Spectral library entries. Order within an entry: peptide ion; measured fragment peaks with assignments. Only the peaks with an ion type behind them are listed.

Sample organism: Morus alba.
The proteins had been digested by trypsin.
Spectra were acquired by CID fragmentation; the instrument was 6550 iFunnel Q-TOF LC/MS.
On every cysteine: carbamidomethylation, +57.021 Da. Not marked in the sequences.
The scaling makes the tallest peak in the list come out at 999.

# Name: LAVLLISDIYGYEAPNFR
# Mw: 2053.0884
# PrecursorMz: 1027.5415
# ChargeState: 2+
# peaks
1431.658 [766] [y12]; 1116.501 [905] [y9]; 953.444 [640] [y8]; 825.505 [629] [b8]; 710.482 [357] [b7];
623.445 [726] [b6]; 604.309 [371] [y5]; 533.283 [863] [y4]; 510.369 [814] [b5]; 397.278 [999] [b4];
369.285 [537] [a4]; 136.073 [722] [imm Y]
How sure: 0.85

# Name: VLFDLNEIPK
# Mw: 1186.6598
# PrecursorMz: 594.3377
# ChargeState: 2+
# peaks
975.513 [660] [y8]; 828.445 [164] [y7]; 713.415 [114] [y6]; 600.338 [144] [y5]; 244.163 [513] [y2];
213.158 [999] [b2]; 185.164 [925] [a2]; 120.080 [190] [imm F]; 86.096 [874] [imm L/I]; 72.080 [791] [imm V]
How sure: 0.99

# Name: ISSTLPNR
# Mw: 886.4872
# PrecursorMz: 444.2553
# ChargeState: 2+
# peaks
774.411 [155] [y7]; 687.381 [302] [y6]; 600.346 [96] [y5]; 387.706 [167] [y7++]; 386.212 [365] [y3];
335.186 [74] [y6-H2O++]; 201.123 [313] [b2]; 86.095 [999] [imm L/I]
How sure: 0.90